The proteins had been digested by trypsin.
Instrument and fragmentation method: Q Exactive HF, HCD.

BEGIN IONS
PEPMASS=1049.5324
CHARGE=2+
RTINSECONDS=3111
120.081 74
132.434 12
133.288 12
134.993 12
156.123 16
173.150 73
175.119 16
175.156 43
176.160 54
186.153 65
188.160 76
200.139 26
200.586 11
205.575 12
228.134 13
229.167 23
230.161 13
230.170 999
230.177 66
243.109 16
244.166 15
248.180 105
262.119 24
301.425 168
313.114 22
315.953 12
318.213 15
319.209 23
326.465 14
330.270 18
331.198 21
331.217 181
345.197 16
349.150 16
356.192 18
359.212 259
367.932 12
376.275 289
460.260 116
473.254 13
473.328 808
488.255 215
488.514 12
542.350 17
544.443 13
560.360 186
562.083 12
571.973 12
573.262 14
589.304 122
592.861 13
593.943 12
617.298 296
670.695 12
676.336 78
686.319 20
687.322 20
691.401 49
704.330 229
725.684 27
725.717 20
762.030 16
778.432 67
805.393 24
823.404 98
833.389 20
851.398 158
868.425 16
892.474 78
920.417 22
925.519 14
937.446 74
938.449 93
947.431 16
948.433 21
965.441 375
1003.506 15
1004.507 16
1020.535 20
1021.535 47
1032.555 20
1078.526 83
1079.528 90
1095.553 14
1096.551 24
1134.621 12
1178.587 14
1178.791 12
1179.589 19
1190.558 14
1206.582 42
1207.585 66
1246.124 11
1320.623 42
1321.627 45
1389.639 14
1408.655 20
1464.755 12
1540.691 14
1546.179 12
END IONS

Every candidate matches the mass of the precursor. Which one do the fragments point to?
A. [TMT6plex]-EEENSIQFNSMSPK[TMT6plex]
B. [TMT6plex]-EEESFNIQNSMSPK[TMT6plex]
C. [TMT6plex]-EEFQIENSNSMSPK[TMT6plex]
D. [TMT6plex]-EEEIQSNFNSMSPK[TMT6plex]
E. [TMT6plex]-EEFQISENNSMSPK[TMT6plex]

B
Count of matched b and y ions: 11 for A, 16 for B, 10 for C, 11 for D and 10 for E.

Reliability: high, 99%
Interpreted peaks: 120.08 -> immonium F, 200.14 -> NI-CO internal, 228.13 -> NI internal, 230.17 -> intact tag, 243.11 -> QN internal, 262.12 -> FN internal, 331.22 -> a1, 349.15 -> SFN internal, 356.19 -> NIQ internal, 359.21 -> b1, 376.28 -> y1, 460.26 -> a2, 473.33 -> y2, 488.26 -> b2, 542.35 -> y3-H2O, 560.36 -> y3, 589.30 -> a3, 617.30 -> b3, 676.34 -> a4, 686.32 -> b4-H2O, 691.40 -> y4, 704.33 -> b4, 778.43 -> y5, 823.40 -> a5, 833.39 -> b5-H2O, 851.40 -> b5, 892.47 -> y6, 937.45 -> a6, 947.43 -> b6-H2O, 965.44 -> b6, 1003.51 -> y7-NH3, 1004.51 -> y7-NH3 M+1, 1020.54 -> y7, 1078.53 -> b7, 1079.53 -> b7 M+1, 1178.59 -> a8, 1179.59 -> a8 M+1, 1206.58 -> b8, 1320.62 -> b9, 1321.63 -> b9 M+1, 1389.64 -> b10-H2O